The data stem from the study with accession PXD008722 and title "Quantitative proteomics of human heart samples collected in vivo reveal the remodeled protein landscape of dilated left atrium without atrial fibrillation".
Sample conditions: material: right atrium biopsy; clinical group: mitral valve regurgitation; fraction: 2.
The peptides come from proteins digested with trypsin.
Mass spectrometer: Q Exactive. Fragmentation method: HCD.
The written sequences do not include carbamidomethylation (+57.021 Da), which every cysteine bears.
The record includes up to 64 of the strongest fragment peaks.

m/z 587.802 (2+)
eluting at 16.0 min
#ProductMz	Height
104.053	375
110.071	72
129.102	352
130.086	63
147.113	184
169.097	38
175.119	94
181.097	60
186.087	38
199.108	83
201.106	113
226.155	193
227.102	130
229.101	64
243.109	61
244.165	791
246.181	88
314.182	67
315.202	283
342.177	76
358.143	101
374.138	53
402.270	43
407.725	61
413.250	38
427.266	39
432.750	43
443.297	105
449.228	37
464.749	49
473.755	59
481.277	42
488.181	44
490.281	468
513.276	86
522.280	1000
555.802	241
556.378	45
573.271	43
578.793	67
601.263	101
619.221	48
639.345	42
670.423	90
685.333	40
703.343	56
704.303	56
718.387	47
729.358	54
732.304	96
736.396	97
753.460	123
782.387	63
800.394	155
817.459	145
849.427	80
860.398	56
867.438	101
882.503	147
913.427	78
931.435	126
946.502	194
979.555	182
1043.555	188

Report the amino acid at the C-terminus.
K, lysine.

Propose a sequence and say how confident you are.
MPEM[Oxidation]NIKAPK
Chance of being right: 99%

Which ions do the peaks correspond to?
147.113: y1 | 244.165: y2 | 315.202: y3 | 443.297: y4 | 556.378: y5 | 670.423: y6 | 817.459: y7 | 946.502: y8 | 473.755: y8²⁺ | 1043.555: y9 | 522.280: y9²⁺ | 229.101: b2 | 358.143: b3 | 619.221: b5 | 732.304: b6 | 860.398: b7 | 931.435: b8 | 129.102: y1-H2O | 130.086: y1-NH3 | 226.155: y2-H2O | 753.460: y7-CH4SO | 882.503: y8-CH4SO | 464.749: y8-H2O²⁺ | 979.555: y9-CH4SO | 490.281: y9-CH4SO²⁺ | 513.276: y9-H2O²⁺ | 867.438: b8-CH4SO | 913.427: b8-H2O | 201.106: a2 | 555.802: precursor-CH4SO²⁺ | 578.793: precursor-H2O²⁺ | 169.097: AP internal | 199.108: PE-CO internal | 227.102: PE internal | 374.138: PEM[Oxidation] internal | 427.266: NIKA internal | 488.181: PEM[Oxidation]N internal | 601.263: PEM[Oxidation]NI internal | 729.358: PEM[Oxidation]NIK internal | 104.053: immonium M